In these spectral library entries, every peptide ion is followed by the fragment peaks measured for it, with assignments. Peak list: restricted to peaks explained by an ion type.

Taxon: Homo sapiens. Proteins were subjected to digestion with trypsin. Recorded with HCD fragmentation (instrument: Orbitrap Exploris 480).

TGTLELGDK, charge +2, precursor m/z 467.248
102.055 ... 30 [immonium E]
129.102 ... 100 [y1-H2O]
130.086 ... 37 [y1-NH3]
131.081 ... 46 [a2]
147.113 ... 56 [y1]
159.077 ... 67 [b2]
260.125 ... 16 [b3]
319.162 ... 36 [y3]
407.720 ... 32 [y8-H2O^2+]
432.248 ... 51 [y4]
458.246 ... 42 [precursor-H2O^2+]
561.290 ... 67 [y5]
674.379 ... 61 [y6]
775.423 ... 47 [y7]
814.431 ... 19 [y8-H2O]
832.442 ... 54 [y8]
Est. probability: 99%

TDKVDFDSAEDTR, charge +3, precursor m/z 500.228
175.119 ... 50 [y1]
189.088 ... 9 [a2]
217.082 ... 11 [b2]
276.167 ... 100 [y2]
391.192 ... 26 [y3]
444.244 ... 10 [b4]
502.224 ... 10 [y4-H2O]
520.237 ... 59 [y4]
559.274 ... 16 [b5]
591.274 ... 30 [y5]
678.306 ... 34 [y6]
706.340 ... 8 [b6]
793.333 ... 12 [y7]
821.366 ... 12 [b7]
Est. probability: 99%

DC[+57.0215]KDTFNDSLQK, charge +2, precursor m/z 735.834
244.131 ... 5 [internal KD]
248.070 ... 11 [a2]
257.161 ... 15 [y2-H2O]
258.145 ... 24 [y2-NH3]
275.172 ... 21 [y2]
276.065 ... 32 [b2]
289.134 ... 9 [internal C[+57.0215]K]
388.255 ... 9 [y3]
404.159 ... 11 [b3]
475.288 ... 30 [y4]
501.178 ... 6 [b4-H2O]
519.188 ... 26 [b4]
533.202 ... 5 [b9-H2O^2+]
589.794 ... 7 [y10-NH3^2+]
590.318 ... 10 [y5]
598.303 ... 38 [y10^2+]
669.313 ... 9 [y11-H2O^2+]
669.807 ... 11 [y11-NH3^2+]
678.318 ... 70 [y11^2+]
704.360 ... 21 [y6]
726.829 ... 21 [precursor-H2O^2+]
727.324 ... 30 [precursor-NH3^2+]
767.307 ... 7 [b6]
851.428 ... 26 [y7]
952.476 ... 45 [y8]
996.371 ... 14 [b8]
1049.494 ... 12 [y9-H2O]
1050.478 ... 12 [y9-NH3]
1065.399 ... 7 [b9-H2O]
1067.502 ... 100 [y9]
1083.408 ... 8 [b9]
1195.599 ... 31 [y10]
1324.553 ... 9 [b11]
Est. probability: 99%